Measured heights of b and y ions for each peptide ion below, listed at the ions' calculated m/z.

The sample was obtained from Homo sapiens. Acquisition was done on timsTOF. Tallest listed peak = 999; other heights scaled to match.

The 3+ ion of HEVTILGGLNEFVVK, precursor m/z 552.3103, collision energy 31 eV
> m/z = 1075.615 relInt = 281 assignment = y10
> m/z = 962.531 relInt = 380 assignment = y9
> m/z = 848.488 relInt = 203 assignment = y7
> m/z = 807.436 relInt = 169 assignment = b8
> m/z = 750.414 relInt = 463 assignment = b7
> m/z = 735.404 relInt = 493 assignment = y6
> m/z = 693.393 relInt = 177 assignment = b6
> m/z = 582.306 relInt = 329 assignment = b11^2+
> m/z = 580.309 relInt = 554 assignment = b5
> m/z = 492.318 relInt = 285 assignment = y4
> m/z = 467.225 relInt = 999 assignment = b4
> m/z = 404.222 relInt = 614 assignment = b8^2+
> m/z = 366.177 relInt = 437 assignment = b3
> m/z = 345.250 relInt = 333 assignment = y3

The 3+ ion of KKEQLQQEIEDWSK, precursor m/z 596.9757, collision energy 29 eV
> m/z = 1034.479 relInt = 251 assignment = y8
> m/z = 906.420 relInt = 522 assignment = y7
> m/z = 883.500 relInt = 323 assignment = b7
> m/z = 778.391 relInt = 277 assignment = b12^2+
> m/z = 777.378 relInt = 302 assignment = y6
> m/z = 755.441 relInt = 118 assignment = b6
> m/z = 664.294 relInt = 230 assignment = y5
> m/z = 638.314 relInt = 999 assignment = y10^2+
> m/z = 535.251 relInt = 522 assignment = y4
> m/z = 514.298 relInt = 323 assignment = b4
> m/z = 442.253 relInt = 727 assignment = b7^2+
> m/z = 420.224 relInt = 415 assignment = y3
> m/z = 389.193 relInt = 610 assignment = y6^2+
> m/z = 234.145 relInt = 528 assignment = y2

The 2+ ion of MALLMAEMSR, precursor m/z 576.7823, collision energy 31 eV
> m/z = 1021.517 relInt = 465 assignment = y9
> m/z = 950.480 relInt = 402 assignment = y8
> m/z = 837.396 relInt = 657 assignment = y7
> m/z = 760.373 relInt = 41 assignment = b7
> m/z = 724.312 relInt = 999 assignment = y6
> m/z = 631.331 relInt = 57 assignment = b6
> m/z = 593.271 relInt = 436 assignment = y5
> m/z = 560.294 relInt = 115 assignment = b5
> m/z = 522.234 relInt = 276 assignment = y4
> m/z = 429.253 relInt = 194 assignment = b4
> m/z = 393.191 relInt = 151 assignment = y3
> m/z = 316.169 relInt = 176 assignment = b3
> m/z = 262.151 relInt = 148 assignment = y2
> m/z = 203.085 relInt = 94 assignment = b2

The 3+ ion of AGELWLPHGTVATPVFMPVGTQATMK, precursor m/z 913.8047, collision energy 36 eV
> m/z = 1529.811 relInt = 215 assignment = b15
> m/z = 1507.765 relInt = 147 assignment = y14
> m/z = 1406.717 relInt = 206 assignment = y13
> m/z = 1334.685 relInt = 362 assignment = y25^2+
> m/z = 1333.690 relInt = 245 assignment = b13
> m/z = 1232.642 relInt = 333 assignment = b12
> m/z = 1210.596 relInt = 206 assignment = y11
> m/z = 1185.111 relInt = 162 assignment = y22^2+
> m/z = 1181.107 relInt = 470 assignment = b23^2+
> m/z = 1161.605 relInt = 215 assignment = b11
> m/z = 1063.527 relInt = 377 assignment = y10
> m/z = 1035.529 relInt = 593 assignment = y20^2+
> m/z = 1031.035 relInt = 509 assignment = b20^2+
> m/z = 952.990 relInt = 593 assignment = b18^2+
> m/z = 932.487 relInt = 509 assignment = y9
> m/z = 918.473 relInt = 475 assignment = y18^2+
> m/z = 904.468 relInt = 392 assignment = b8
> m/z = 904.464 relInt = 441 assignment = b17^2+
> m/z = 839.439 relInt = 563 assignment = y16^2+
> m/z = 838.943 relInt = 431 assignment = b16^2+
> m/z = 835.434 relInt = 387 assignment = y8
> m/z = 789.905 relInt = 450 assignment = y15^2+
> m/z = 767.409 relInt = 225 assignment = b7
> m/z = 765.409 relInt = 666 assignment = b15^2+
> m/z = 754.386 relInt = 255 assignment = y14^2+
> m/z = 736.366 relInt = 230 assignment = y7
> m/z = 715.875 relInt = 485 assignment = b14^2+
> m/z = 703.862 relInt = 524 assignment = y13^2+
> m/z = 679.344 relInt = 338 assignment = y6
> m/z = 670.356 relInt = 372 assignment = b6
> m/z = 667.349 relInt = 857 assignment = b13^2+
> m/z = 655.336 relInt = 460 assignment = y12^2+
> m/z = 605.802 relInt = 514 assignment = y11^2+
> m/z = 578.297 relInt = 166 assignment = y5
> m/z = 557.272 relInt = 230 assignment = b5
> m/z = 532.267 relInt = 450 assignment = y10^2+
> m/z = 531.772 relInt = 602 assignment = b10^2+
> m/z = 466.747 relInt = 999 assignment = y9^2+
> m/z = 379.201 relInt = 264 assignment = y3
> m/z = 371.193 relInt = 323 assignment = b4
> m/z = 258.108 relInt = 333 assignment = b3

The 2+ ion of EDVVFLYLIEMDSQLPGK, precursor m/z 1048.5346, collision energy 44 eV
> m/z = 1117.556 relInt = 450 assignment = y10
> m/z = 1092.598 relInt = 333 assignment = b9
> m/z = 1004.472 relInt = 414 assignment = y9
> m/z = 979.513 relInt = 396 assignment = b8
> m/z = 866.429 relInt = 522 assignment = b7
> m/z = 703.366 relInt = 378 assignment = b6
> m/z = 629.362 relInt = 378 assignment = y6
> m/z = 590.282 relInt = 333 assignment = b5
> m/z = 542.330 relInt = 819 assignment = y5
> m/z = 344.145 relInt = 531 assignment = b3
> m/z = 301.187 relInt = 999 assignment = y3

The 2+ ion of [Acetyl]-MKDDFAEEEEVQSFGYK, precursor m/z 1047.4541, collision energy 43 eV
> m/z = 1562.701 relInt = 414 assignment = y13
> m/z = 1415.633 relInt = 612 assignment = y12
> m/z = 1365.552 relInt = 306 assignment = b11
> m/z = 1344.595 relInt = 414 assignment = y11
> m/z = 729.357 relInt = 981 assignment = y6
> m/z = 679.276 relInt = 378 assignment = b5
> m/z = 514.266 relInt = 558 assignment = y4
> m/z = 417.180 relInt = 585 assignment = b3
> m/z = 367.198 relInt = 999 assignment = y3

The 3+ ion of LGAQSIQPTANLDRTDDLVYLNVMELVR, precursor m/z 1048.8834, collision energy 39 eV
> m/z = 1288.163 relInt = 554 assignment = y22^2+
> m/z = 1249.648 relInt = 999 assignment = b23^2+
> m/z = 1224.134 relInt = 693 assignment = y21^2+
> m/z = 1089.565 relInt = 890 assignment = y18^2+
> m/z = 976.001 relInt = 795 assignment = y16^2+
> m/z = 955.484 relInt = 561 assignment = b18^2+
> m/z = 746.423 relInt = 860 assignment = y6
> m/z = 698.383 relInt = 503 assignment = b7
> m/z = 647.354 relInt = 255 assignment = y5
> m/z = 516.314 relInt = 605 assignment = y4

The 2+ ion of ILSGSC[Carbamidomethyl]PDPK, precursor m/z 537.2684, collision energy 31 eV
> m/z = 960.445 relInt = 489 assignment = y9
> m/z = 847.361 relInt = 999 assignment = y8
> m/z = 830.371 relInt = 150 assignment = b8
> m/z = 760.329 relInt = 544 assignment = y7
> m/z = 703.308 relInt = 484 assignment = y6
> m/z = 618.292 relInt = 330 assignment = b6
> m/z = 616.276 relInt = 484 assignment = y5
> m/z = 456.245 relInt = 219 assignment = y4
> m/z = 371.229 relInt = 266 assignment = b4
> m/z = 244.166 relInt = 746 assignment = y2
> m/z = 227.175 relInt = 454 assignment = b2

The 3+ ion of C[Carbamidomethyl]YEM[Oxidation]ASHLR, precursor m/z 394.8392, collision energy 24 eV
> m/z = 583.331 relInt = 375 assignment = y5
> m/z = 512.294 relInt = 590 assignment = y4
> m/z = 425.262 relInt = 576 assignment = y3
> m/z = 365.687 relInt = 999 assignment = y6^2+
> m/z = 288.203 relInt = 555 assignment = y2

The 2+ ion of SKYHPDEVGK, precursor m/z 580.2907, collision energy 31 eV
> m/z = 1013.469 relInt = 155 assignment = b9
> m/z = 956.447 relInt = 436 assignment = b8
> m/z = 944.447 relInt = 245 assignment = y8
> m/z = 857.379 relInt = 220 assignment = b7
> m/z = 781.384 relInt = 648 assignment = y7
> m/z = 728.336 relInt = 139 assignment = b6
> m/z = 644.325 relInt = 999 assignment = y6
> m/z = 516.257 relInt = 759 assignment = b4
> m/z = 379.198 relInt = 151 assignment = b3
> m/z = 303.203 relInt = 453 assignment = y3

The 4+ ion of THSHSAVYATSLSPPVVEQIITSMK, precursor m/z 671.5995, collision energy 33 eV
> m/z = 1244.692 relInt = 305 assignment = y11
> m/z = 1055.490 relInt = 335 assignment = b10
> m/z = 1048.571 relInt = 233 assignment = y9
> m/z = 996.495 relInt = 365 assignment = b19^2+
> m/z = 949.502 relInt = 539 assignment = y8
> m/z = 883.406 relInt = 449 assignment = b8
> m/z = 867.944 relInt = 473 assignment = b17^2+
> m/z = 820.460 relInt = 299 assignment = y7
> m/z = 818.410 relInt = 467 assignment = b16^2+
> m/z = 720.349 relInt = 497 assignment = b14^2+
> m/z = 720.342 relInt = 557 assignment = b7
> m/z = 692.401 relInt = 461 assignment = y6
> m/z = 671.376 relInt = 479 assignment = y12^2+
> m/z = 622.850 relInt = 568 assignment = y11^2+
> m/z = 621.274 relInt = 389 assignment = b6
> m/z = 579.317 relInt = 772 assignment = y5
> m/z = 571.765 relInt = 688 assignment = b11^2+
> m/z = 524.789 relInt = 676 assignment = y9^2+
> m/z = 475.255 relInt = 759 assignment = y8^2+
> m/z = 463.205 relInt = 455 assignment = b4
> m/z = 442.206 relInt = 712 assignment = b8^2+
> m/z = 365.185 relInt = 622 assignment = y3
> m/z = 360.675 relInt = 748 assignment = b7^2+
> m/z = 326.146 relInt = 539 assignment = b3
> m/z = 311.141 relInt = 999 assignment = b6^2+